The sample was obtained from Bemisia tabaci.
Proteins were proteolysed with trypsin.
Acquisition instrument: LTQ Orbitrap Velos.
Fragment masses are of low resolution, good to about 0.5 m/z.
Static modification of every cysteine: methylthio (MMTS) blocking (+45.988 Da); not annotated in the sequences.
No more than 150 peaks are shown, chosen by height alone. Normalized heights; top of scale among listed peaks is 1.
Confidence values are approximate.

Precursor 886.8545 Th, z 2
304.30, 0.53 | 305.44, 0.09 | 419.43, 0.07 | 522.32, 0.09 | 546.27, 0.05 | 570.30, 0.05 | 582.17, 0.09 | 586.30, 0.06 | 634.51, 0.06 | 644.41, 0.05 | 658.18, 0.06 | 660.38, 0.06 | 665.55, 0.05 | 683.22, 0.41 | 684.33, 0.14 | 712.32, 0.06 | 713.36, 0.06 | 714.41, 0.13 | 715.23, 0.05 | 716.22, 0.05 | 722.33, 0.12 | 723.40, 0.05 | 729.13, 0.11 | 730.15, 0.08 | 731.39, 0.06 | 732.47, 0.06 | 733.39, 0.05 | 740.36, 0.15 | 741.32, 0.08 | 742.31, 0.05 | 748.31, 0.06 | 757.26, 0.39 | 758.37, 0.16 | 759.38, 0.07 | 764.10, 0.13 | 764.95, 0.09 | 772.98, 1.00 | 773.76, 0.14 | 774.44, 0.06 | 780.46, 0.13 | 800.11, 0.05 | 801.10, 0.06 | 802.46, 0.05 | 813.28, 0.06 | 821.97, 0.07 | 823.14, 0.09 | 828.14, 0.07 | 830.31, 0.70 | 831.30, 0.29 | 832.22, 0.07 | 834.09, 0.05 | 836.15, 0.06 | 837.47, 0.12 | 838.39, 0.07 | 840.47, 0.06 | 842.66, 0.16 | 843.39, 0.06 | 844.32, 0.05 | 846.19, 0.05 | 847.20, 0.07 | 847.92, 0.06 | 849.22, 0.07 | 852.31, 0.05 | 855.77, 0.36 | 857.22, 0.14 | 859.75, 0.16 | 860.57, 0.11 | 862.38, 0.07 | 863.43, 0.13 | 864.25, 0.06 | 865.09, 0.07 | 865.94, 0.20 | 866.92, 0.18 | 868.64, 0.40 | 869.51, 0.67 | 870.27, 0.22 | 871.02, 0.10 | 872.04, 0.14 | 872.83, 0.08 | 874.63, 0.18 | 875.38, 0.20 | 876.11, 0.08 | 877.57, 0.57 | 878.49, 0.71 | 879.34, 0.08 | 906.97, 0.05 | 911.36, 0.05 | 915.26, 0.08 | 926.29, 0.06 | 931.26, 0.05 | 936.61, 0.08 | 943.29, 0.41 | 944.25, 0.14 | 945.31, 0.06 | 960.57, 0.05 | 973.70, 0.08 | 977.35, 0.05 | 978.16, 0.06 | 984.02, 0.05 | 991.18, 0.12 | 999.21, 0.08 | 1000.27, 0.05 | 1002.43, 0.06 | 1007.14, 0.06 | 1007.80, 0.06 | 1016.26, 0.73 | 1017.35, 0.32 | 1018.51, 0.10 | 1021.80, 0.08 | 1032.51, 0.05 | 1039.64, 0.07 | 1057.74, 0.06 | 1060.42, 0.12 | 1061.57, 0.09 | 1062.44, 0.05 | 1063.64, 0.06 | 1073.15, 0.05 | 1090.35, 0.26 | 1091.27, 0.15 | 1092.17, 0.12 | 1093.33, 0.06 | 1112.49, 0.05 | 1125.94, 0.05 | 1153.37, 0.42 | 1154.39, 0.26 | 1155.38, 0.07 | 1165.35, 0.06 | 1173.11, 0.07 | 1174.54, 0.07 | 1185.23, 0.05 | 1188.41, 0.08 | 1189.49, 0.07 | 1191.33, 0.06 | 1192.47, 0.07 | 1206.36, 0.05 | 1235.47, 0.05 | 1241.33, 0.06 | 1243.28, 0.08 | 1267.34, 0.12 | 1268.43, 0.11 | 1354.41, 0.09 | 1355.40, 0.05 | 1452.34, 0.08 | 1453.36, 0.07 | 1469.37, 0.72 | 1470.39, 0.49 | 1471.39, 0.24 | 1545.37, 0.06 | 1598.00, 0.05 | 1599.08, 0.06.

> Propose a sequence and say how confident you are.
VECQNHWFTYDER (0.90)

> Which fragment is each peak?
304.30 y2
582.17 y4
683.22 y5
684.33 y5+i
757.26 b6
758.37 b6+i
772.98 y11^2
813.28 y6-NH3
830.31 y6
831.30 y6+i
837.47 y12^2
877.57 p-H2O^2
915.26 a7
926.29 b7-NH3
943.29 b7
944.25 b7+i
1016.26 y7
1017.35 y7+i
1090.35 b8
1091.27 b8+i
1153.37 y8
1154.39 y8+i
1191.33 b9
1267.34 y9
1268.43 y9+i
1354.41 b10
1355.40 b10+i
1469.37 b11
1470.39 b11+i

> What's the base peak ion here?
m/z 772.98 = y11^2; the last 11 residues (CQNHWFTYDER), charge 2+.

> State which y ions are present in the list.
y2, y4, y5, y6, y7, y8, y9, y11 and y12.

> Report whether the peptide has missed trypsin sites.
Missed sites: 0.